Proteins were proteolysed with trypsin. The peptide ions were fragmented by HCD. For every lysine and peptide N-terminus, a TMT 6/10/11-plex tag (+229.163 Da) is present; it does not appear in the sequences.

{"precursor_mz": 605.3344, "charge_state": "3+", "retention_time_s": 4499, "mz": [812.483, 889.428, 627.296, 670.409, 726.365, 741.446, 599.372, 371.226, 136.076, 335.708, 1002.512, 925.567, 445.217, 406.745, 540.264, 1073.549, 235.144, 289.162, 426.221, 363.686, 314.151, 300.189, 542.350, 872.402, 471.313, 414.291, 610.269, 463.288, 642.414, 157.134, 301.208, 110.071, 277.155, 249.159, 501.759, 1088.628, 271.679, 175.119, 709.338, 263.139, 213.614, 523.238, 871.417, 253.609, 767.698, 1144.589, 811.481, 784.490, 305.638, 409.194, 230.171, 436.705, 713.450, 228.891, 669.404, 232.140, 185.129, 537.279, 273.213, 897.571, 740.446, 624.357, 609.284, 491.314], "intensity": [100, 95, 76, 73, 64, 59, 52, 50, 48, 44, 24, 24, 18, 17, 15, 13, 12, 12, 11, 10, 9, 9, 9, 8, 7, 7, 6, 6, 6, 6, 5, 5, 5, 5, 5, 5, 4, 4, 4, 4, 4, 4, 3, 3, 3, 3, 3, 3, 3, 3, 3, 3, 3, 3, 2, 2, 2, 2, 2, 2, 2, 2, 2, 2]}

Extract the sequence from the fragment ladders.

The uncharged mass of the precursor at m/z 605.3344 (3+) is 1812.981 Da.

y series, reading in from the C-terminus, initial value water plus a proton (19.018):
y1 175.119: +156.101 = R
y2 232.140: +57.021 = G
y3 289.162: +57.022 = G
y4 426.221: +137.059 = H
y5 540.264: +114.043 = N
y6 627.296: +87.032 = S
y7 726.365: +99.069 = V
y8 889.428: +163.063 = Y
y9 1002.512: +113.084 = L/I
y10 1073.549: +71.037 = A
y11 1144.589: +71.040 = A
How far from the last y ion to MH+? 669.40 = residues not identified by this step

For the b series, read from the N-terminus and start from a proton (1.007):
b1 301.208: +300.201 = A with the terminal +229.16
b2 414.291: +113.083 = L/I
b3 471.313: +57.022 = G
b4 542.350: +71.037 = A
b5 599.372: +57.022 = G
b6 670.409: +71.037 = A
b7 741.446: +71.037 = A
b8 812.483: +71.037 = A
b9 925.567: +113.084 = L/I
b10 1088.628: +163.061 = Y

Spectrum assigned to AIGAGAAAIYVSNHGGR (calc. 1812.980 Da). The steps do not tell L from I, so the letters chosen there are not shown by the ladders.

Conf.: confident, 99%
Marked peaks:
mz,ion
110.071,imm H
136.076,imm Y
157.134,internal-AI-CO
175.119,y1
185.129,internal-AI
213.614,y4^2
230.171,whole tag
232.140,y2
235.144,internal-YV-CO
249.159,internal-IY-CO
263.139,internal-YV
273.213,a1
277.155,internal-IY
289.162,y3
301.208,b1
305.638,y6-NH3^2
314.151,y6^2
363.686,y7^2
409.194,y4-NH3
414.291,b2
426.221,y4
436.705,y8-NH3^2
445.217,y8^2
471.313,b3
501.759,y9^2
523.238,y5-NH3
537.279,y10^2
540.264,y5
542.350,b4
599.372,b5
609.284,y6-H2O
610.269,y6-NH3
627.296,y6
642.414,a6
670.409,b6
709.338,y7-NH3
713.450,a7
726.365,y7
741.446,b7
784.490,a8
812.483,b8
871.417,y8-H2O
872.402,y8-NH3
889.428,y8
897.571,a9
925.567,b9
1002.512,y9
1073.549,y10
1088.628,b10
1144.589,y11